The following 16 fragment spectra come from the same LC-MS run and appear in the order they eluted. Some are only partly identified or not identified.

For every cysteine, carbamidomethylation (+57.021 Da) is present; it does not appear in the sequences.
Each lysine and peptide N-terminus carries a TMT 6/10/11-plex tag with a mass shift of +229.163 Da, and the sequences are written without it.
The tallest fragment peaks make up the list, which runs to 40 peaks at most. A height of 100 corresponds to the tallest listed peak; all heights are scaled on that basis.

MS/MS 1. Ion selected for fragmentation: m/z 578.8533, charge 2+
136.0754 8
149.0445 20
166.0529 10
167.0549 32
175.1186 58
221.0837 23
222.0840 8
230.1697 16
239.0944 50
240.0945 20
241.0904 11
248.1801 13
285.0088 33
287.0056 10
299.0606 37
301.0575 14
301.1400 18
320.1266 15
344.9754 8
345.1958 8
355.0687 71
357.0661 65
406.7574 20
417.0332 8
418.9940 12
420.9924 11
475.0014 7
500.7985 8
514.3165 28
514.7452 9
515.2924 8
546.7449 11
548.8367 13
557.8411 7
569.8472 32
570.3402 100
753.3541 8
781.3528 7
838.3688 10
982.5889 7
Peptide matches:
1. DRAPSIIR, probability 70%
2. PDARSILR, probability 10%
Labelled peaks for the leading candidate:
175.1186 y1
230.1697 tag ion
345.1958 b1
406.7574 y7++
569.8472 precursor-H2O++
570.3402 precursor-NH3++
982.5889 b7

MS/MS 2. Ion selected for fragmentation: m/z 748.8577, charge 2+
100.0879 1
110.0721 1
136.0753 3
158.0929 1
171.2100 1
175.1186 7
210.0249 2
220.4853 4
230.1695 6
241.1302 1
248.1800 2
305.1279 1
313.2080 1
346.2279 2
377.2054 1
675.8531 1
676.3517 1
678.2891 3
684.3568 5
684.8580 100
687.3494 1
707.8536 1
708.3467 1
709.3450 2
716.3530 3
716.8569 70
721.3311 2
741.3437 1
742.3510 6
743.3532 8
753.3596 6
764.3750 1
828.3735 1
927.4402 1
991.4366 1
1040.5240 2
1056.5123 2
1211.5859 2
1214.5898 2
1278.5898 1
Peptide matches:
1. M[Oxidation]SSNYYLAM[Oxidation]R, probability 90%
Bonds covered: 4 of 9
Protein: Uncharacterized protein (E8L03_08700, A0ABX6NEH1)
Labelled peaks:
136.0753 immonium Y
158.0929 y1-NH3
175.1186 y1
230.1695 tag ion
305.1279 y2-NH3
377.2054 b1
716.8569 precursor-CH4SO++
764.3750 b5-CH4SO
828.3735 b5
927.4402 b6-CH4SO
991.4366 b6
1040.5240 b7-CH4SO
1056.5123 y9-CH4SO

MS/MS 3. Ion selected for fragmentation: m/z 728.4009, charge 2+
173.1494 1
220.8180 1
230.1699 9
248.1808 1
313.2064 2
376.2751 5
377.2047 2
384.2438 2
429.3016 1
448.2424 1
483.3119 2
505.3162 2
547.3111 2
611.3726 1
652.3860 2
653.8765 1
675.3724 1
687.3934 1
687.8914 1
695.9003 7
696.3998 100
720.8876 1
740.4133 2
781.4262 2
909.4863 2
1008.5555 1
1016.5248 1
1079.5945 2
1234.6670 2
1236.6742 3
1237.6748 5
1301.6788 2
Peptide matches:
1. M[Oxidation]AVQEFEK, probability 90%
Bonds covered: 7 of 7
Labelled peaks:
230.1699 tag ion
376.2751 y1
377.2047 b1
384.2438 b2-CH4SO
448.2424 b2
483.3119 b3-CH4SO
505.3162 y2
547.3111 b3
611.3726 b4-CH4SO
652.3860 y3
675.3724 b4
696.3998 precursor-CH4SO++
740.4133 b5-CH4SO
781.4262 y4
909.4863 y5
1008.5555 y6
1016.5248 b7-CH4SO
1079.5945 y7

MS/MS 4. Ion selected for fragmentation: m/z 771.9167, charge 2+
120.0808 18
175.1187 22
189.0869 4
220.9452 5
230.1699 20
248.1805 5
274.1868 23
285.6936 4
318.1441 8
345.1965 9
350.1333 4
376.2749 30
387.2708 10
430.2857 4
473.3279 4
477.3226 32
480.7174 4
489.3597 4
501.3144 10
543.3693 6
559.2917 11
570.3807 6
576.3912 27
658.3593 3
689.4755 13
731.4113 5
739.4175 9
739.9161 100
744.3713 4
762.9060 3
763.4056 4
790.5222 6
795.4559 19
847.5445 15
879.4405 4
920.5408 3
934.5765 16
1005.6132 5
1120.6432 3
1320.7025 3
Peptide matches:
1. DVDNAYM[Oxidation]IK, probability 90%
Bonds covered: 5 of 8
Protein: Keratin, type II cytoskeletal 2 epidermal (KRT2, P35908)
Labelled peaks:
230.1699 tag ion
345.1965 b1
376.2749 y1
489.3597 y2
559.2917 b3
739.9161 precursor-CH4SO++
744.3713 b5
762.9060 precursor-H2O++
763.4056 precursor-NH3++
920.5408 y6-CH4SO

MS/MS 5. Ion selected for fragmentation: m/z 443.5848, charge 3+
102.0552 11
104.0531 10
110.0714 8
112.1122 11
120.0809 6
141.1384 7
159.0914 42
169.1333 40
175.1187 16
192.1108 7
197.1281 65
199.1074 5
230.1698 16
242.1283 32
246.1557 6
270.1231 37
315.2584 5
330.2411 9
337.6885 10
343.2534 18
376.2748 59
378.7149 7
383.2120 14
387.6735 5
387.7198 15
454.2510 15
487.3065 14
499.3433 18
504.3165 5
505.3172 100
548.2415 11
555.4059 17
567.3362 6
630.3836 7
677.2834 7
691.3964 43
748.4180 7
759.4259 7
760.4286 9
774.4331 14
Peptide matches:
1. IVLPEGNSDR, probability 90%
Bonds covered: 5 of 9
Labelled peaks:
102.0552 immonium E
175.1187 y1
230.1698 tag ion
315.2584 a1
343.2534 b1
387.6735 y7++
548.2415 y5
555.4059 b3
677.2834 y6
Apparently also in the isolation window: IVGMELAHAR (3+), giving y2 246.1557, y3 383.2120, y4 454.2510, b3 499.3433, y5 567.3362, b4 630.3836, b5 759.4259

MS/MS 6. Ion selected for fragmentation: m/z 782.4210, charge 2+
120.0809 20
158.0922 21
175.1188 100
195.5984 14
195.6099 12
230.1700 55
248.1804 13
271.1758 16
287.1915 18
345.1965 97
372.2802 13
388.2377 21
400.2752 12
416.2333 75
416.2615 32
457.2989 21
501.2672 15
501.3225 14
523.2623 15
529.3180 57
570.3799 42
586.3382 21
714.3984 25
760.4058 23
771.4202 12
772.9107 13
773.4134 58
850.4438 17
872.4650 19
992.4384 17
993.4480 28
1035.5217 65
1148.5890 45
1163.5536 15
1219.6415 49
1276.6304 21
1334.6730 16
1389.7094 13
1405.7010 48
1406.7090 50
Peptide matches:
1. DAIGQGTFEQLR, probability 99%
Bonds covered: 10 of 11
Protein: Queuine tRNA-ribosyltransferase (tgt, A0ABX6NIU2)
Labelled peaks:
120.0809 immonium F
158.0922 y1-NH3
175.1188 y1
230.1700 tag ion
271.1758 y2-NH3
345.1965 b1
388.2377 a2
416.2333 b2
416.2615 y3
501.3225 a3
529.3180 b3
586.3382 b4
714.3984 b5
771.4202 b6
773.4134 precursor-H2O++
850.4438 y7
872.4650 b7
1035.5217 y9
1219.6415 y11
1276.6304 b10
1389.7094 b11

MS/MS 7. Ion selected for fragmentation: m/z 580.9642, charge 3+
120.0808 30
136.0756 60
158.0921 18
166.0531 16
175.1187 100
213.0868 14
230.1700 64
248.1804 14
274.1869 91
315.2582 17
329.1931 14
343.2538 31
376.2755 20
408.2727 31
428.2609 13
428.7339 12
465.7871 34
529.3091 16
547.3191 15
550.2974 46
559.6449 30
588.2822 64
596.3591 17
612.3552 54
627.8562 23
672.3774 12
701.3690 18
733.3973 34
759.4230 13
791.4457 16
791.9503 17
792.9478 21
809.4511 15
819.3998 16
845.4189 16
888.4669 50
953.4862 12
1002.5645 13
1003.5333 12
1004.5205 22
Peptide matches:
1. DENISGYGFTVGPR, probability 99%
Bonds covered: 9 of 13
Protein: Outer membrane protein beta-barrel domain-containing protein (DQK91_00425, A0A6P1ZMB0)
Labelled peaks:
120.0808 immonium F
136.0756 immonium Y
158.0921 y1-NH3
175.1187 y1
230.1700 tag ion
329.1931 y3
428.2609 y4
529.3091 y5
588.2822 b3
701.3690 b4
733.3973 y7
845.4189 b6
953.4862 y9

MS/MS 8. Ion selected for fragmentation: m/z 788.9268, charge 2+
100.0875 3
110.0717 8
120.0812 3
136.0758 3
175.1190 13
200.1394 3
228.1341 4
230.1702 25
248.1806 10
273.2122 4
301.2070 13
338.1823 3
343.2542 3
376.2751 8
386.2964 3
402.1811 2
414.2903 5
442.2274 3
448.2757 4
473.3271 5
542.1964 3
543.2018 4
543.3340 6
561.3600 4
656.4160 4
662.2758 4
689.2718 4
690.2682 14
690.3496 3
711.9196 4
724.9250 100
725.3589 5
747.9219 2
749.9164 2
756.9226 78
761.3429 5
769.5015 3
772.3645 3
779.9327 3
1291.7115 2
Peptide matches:
1. AIELLQGGM[Oxidation]PM[Oxidation]R, probability 90%
Bonds covered: 6 of 11
Protein: Molybdenum-pterin-binding protein (DQK91_11315, A0A6P1ZGM8)
Labelled peaks:
175.1190 y1
230.1702 tag ion
273.2122 a1
301.2070 b1
386.2964 a2
402.1811 y3-NH3
414.2903 b2
543.3340 b3
656.4160 b4
756.9226 precursor-CH4SO++
769.5015 b5

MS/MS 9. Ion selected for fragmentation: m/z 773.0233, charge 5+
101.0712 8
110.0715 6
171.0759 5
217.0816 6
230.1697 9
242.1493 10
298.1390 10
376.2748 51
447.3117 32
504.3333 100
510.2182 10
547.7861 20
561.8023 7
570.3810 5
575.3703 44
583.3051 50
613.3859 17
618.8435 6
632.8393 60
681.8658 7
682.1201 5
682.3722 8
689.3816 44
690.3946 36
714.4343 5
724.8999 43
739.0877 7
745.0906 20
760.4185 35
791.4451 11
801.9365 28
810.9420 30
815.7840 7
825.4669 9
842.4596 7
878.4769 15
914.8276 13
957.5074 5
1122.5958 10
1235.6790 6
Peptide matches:
1. AEIVGEEHAVIAATPTGKPDPAELQSTDAGAK, probability 99%
Bonds covered: 18 of 31
Protein: N-acetylmuramoyl-L-alanine amidase (DQK91_03325, A0A6P1ZKT7)
Labelled peaks:
101.0712 immonium Q
110.0715 immonium H
217.0816 internal TD
230.1697 tag ion
242.1493 internal LQ
298.1390 internal PAE
376.2748 y1
447.3117 y2
504.3333 y3
510.2182 internal PDPAE
547.7861 b8++
575.3703 y4
583.3051 b9++
613.3859 internal PTGK
632.8393 b10++
689.3816 b11++
690.3946 y5
724.8999 b12++
745.0906 b18+++
760.4185 b13++
791.4451 y6
801.9365 b14-H2O++
810.9420 b14++
815.7840 b20+++
825.4669 internal PTGKPD
878.4769 y7
914.8276 b23+++
957.5074 b7

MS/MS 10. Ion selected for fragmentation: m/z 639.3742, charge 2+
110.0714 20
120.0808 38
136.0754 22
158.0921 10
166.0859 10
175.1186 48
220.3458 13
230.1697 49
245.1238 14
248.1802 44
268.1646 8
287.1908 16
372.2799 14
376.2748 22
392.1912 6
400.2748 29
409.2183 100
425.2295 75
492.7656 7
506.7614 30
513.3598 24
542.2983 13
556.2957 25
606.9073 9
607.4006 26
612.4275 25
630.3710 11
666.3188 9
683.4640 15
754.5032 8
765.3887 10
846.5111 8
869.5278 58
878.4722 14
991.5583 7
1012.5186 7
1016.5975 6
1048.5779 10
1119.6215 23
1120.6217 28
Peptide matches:
1. GIIVAADFSR, probability 99%
Bonds covered: 9 of 9
Protein: DUF91 domain-containing protein (DQK91_15090, A0A6P1ZDR4)
Labelled peaks:
120.0808 immonium F
158.0921 y1-NH3
175.1186 y1
230.1697 tag ion
245.1238 y2-NH3
287.1908 b1
372.2799 a2
392.1912 y3-NH3
400.2748 b2
409.2183 y3
513.3598 b3
612.4275 b4
630.3710 precursor-H2O++
666.3188 y6
683.4640 b5
754.5032 b6
765.3887 y7
869.5278 b7
878.4722 y8
991.5583 y9
1016.5975 b8

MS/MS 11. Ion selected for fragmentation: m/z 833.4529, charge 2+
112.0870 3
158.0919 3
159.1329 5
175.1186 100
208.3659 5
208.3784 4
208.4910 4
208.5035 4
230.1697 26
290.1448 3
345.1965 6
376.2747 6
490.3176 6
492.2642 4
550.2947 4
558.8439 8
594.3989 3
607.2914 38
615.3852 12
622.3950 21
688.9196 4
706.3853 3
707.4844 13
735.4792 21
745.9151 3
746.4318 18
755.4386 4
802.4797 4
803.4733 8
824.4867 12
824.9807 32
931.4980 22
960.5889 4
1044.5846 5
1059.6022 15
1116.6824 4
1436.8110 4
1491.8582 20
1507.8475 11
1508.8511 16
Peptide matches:
1. DFDPEPFVNK, probability 99%
Bonds covered: 5 of 9
Protein: 3-oxoacyl-[acyl-carrier-protein] synthase 2 (fabF, A0ABX6NFX6)
Labelled peaks:
230.1697 tag ion
345.1965 b1
376.2747 y1
490.3176 y2
492.2642 b2
607.2914 b3
1059.6022 y7

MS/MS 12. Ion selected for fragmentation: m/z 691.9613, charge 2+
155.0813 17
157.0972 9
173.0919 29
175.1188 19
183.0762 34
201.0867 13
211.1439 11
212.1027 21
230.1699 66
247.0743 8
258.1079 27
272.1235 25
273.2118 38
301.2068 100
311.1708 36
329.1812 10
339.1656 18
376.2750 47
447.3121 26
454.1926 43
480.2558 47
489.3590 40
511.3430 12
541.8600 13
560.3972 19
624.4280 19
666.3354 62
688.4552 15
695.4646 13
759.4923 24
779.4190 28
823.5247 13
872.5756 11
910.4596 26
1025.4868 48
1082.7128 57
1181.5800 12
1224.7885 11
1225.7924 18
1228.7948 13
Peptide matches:
1. APLLAQLAK, probability 99%
Bonds covered: 7 of 8
Labelled peaks:
230.1699 tag ion
273.2118 a1
301.2068 b1
376.2750 y1
447.3121 y2
511.3430 b3
541.8600 y8++
560.3972 y3
624.4280 b4
688.4552 y4
695.4646 b5
759.4923 y5
823.5247 b6
872.5756 y6
1082.7128 y8

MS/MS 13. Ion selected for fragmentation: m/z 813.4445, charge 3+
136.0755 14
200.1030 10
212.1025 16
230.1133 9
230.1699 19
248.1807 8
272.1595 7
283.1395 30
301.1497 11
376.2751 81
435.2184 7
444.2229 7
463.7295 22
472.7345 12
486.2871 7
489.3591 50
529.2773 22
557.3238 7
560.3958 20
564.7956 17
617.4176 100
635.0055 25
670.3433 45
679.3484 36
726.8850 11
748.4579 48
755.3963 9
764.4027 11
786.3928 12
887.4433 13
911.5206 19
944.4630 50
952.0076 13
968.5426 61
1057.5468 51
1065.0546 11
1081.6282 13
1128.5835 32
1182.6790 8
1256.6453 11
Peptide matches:
1. AGQANDTGIAQTLGYMGALK, probability 99%
Bonds covered: 16 of 19
Protein: DUF91 domain-containing protein (DQK91_15090, A0A6P1ZDR4)
Labelled peaks:
136.0755 immonium Y
200.1030 internal QA
212.1025 internal QT-H2O
230.1133 internal QT
230.1699 tag ion
272.1595 internal TGI
283.1395 internal AQT-H2O
301.1497 internal AQT
376.2751 y1
486.2871 b3
489.3591 y2
557.3238 b4
560.3958 y3
617.4176 y4
748.4579 y5
786.3928 b6
887.4433 b7
911.5206 y6
944.4630 b8
968.5426 y7
1057.5468 b9
1081.6282 y8
1128.5835 b10
1182.6790 y9
1256.6453 b11

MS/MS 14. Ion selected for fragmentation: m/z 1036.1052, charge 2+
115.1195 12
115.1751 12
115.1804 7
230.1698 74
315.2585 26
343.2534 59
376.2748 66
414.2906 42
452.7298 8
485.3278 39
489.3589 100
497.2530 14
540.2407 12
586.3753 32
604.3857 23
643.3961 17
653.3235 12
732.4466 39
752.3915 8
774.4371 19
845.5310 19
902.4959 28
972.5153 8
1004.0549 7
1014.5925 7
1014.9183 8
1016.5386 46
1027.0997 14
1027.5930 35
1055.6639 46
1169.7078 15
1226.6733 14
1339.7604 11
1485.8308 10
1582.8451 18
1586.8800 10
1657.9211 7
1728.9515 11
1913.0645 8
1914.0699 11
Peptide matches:
1. IAATGMQNPIIQDLK, probability 99%
Bonds covered: 13 of 14
Protein: Branched-chain amino acid ABC transporter permease (DQK91_13015, A0A6P1ZHK7)
Labelled peaks:
230.1698 tag ion
315.2585 a1
343.2534 b1
376.2748 y1
414.2906 b2
485.3278 b3
489.3589 y2
586.3753 b4
604.3857 y3
643.3961 b5
732.4466 y4
774.4371 b6
845.5310 y5
902.4959 b7
1016.5386 b8
1027.0997 precursor-H2O++
1027.5930 precursor-NH3++
1055.6639 y7
1169.7078 y8
1226.6733 b10
1339.7604 b11
1485.8308 y11
1582.8451 b13
1586.8800 y12
1657.9211 y13
1728.9515 y14

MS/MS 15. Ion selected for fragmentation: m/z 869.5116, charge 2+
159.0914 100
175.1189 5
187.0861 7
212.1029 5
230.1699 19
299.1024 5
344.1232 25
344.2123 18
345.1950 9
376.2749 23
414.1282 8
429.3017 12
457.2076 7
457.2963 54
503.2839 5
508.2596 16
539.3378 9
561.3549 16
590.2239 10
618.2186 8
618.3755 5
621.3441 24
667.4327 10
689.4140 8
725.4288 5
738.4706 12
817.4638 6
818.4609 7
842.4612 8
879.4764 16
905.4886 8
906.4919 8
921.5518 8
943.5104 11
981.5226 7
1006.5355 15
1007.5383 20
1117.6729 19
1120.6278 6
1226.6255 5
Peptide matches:
1. DYLPVPVPLAPTAR, probability 90%
Bonds covered: 6 of 13
Labelled peaks:
175.1189 y1
230.1699 tag ion
345.1950 b1
508.2596 b2
621.3441 b3
725.4288 y7
817.4638 b5
921.5518 y9
1117.6729 y11

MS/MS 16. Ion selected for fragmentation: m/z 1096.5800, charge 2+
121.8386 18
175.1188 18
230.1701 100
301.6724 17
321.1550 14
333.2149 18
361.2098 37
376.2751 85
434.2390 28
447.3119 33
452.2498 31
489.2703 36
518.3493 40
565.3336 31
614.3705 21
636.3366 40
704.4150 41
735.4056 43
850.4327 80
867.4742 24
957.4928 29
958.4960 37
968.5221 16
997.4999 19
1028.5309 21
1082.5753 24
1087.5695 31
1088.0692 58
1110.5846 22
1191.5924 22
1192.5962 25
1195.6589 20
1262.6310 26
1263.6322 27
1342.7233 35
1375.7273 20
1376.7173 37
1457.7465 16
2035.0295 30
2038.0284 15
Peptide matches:
1. MQFVDFLNTYGEAAK, probability 99%
Bonds covered: 13 of 14
Labelled peaks:
230.1701 tag ion
333.2149 a1
361.2098 b1
376.2751 y1
447.3119 y2
489.2703 b2
518.3493 y3
636.3366 b3
704.4150 y5
735.4056 b4
850.4327 b5
867.4742 y6
968.5221 y7
997.4999 b6
1082.5753 y8
1087.5695 precursor-H2O++
1088.0692 precursor-NH3++
1110.5846 b7
1195.6589 y9
1342.7233 y10
1457.7465 y11

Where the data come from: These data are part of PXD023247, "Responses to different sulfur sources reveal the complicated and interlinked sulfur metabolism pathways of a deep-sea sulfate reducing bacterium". Source organism: Oceanidesulfovibrio marinus. Sample conditions: run type: fraction series; strain: CS1; material: cells. Proteins were cut into peptides with trypsin. Setup: Q Exactive Plus, HCD.